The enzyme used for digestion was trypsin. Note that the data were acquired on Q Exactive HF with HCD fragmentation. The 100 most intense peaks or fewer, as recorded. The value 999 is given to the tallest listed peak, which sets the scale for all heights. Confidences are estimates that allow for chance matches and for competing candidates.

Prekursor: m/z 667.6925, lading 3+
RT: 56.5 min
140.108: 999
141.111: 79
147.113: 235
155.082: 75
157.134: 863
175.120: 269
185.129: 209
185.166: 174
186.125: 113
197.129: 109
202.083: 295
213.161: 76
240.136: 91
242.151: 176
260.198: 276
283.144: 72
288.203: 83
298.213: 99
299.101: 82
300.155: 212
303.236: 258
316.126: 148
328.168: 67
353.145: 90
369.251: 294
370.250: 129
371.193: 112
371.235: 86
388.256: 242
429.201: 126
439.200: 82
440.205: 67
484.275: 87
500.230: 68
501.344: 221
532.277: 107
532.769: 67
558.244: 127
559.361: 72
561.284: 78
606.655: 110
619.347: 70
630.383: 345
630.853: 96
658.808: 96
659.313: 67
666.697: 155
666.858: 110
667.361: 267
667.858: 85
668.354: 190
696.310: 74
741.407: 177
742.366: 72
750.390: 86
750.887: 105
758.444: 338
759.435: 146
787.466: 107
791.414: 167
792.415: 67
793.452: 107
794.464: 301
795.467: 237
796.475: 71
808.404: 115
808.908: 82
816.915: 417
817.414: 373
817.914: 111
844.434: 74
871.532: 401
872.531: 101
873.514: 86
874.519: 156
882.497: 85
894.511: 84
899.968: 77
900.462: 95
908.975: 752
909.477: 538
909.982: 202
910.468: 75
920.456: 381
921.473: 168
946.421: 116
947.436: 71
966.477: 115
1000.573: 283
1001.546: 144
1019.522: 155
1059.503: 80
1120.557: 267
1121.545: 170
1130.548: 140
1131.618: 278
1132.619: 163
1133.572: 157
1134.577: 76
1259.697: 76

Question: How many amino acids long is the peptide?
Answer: Residues: 16.

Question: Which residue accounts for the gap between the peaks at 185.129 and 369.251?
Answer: The interval measures 184.122 and matches lysine (K) with propionylation, residue mass 184.121.

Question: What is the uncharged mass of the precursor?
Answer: The neutral mass is 2000.056 Da, from (m/z − 1.00728) × 3.

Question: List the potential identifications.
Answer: {"ALK[+56.0262]DEEKMELQEIQLK": 0.90}

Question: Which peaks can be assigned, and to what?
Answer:
| m/z | ion |
|---|---|
| 147.113 | y1 |
| 260.198 | y2 |
| 388.256 | y3 |
| 501.344 | y4 |
| 630.383 | y5 |
| 758.444 | y6 |
| 871.532 | y7 |
| 1000.573 | y8 |
| 1131.618 | y9 |
| 1259.697 | y10 |
| 816.915 | y13^2 |
| 908.975 | y14^2 |
| 185.129 | b2 |
| 369.251 | b3 |
| 484.275 | b4 |
| 742.366 | b6 |
| 1130.548 | b9 |
| 371.235 | y3-NH3 |
| 741.407 | y6-NH3 |
| 750.390 | y12-H2O^2 |
| 750.887 | y12-NH3^2 |
| 808.404 | y13-NH3^2 |
| 899.968 | y14-H2O^2 |
| 900.462 | y14-NH3^2 |
| 157.134 | a2 |
| 242.151 | int. LQ |
| 298.213 | int. LK[+56.0262] |
| 300.155 | int. K[+56.0262]D |
| 371.193 | int. ELQ |
| 429.201 | int. K[+56.0262]DE |
| 558.244 | int. K[+56.0262]DEE |
| 808.908 | y13-NH3^2 iso1 |
| 817.414 | y13^2 iso1 |
| 817.914 | y13^2 iso2 |
| 872.531 | y7 iso1 |
| 909.477 | y14^2 iso1 |
| 909.982 | y14^2 iso2 |
| 1132.619 | y9 iso1 |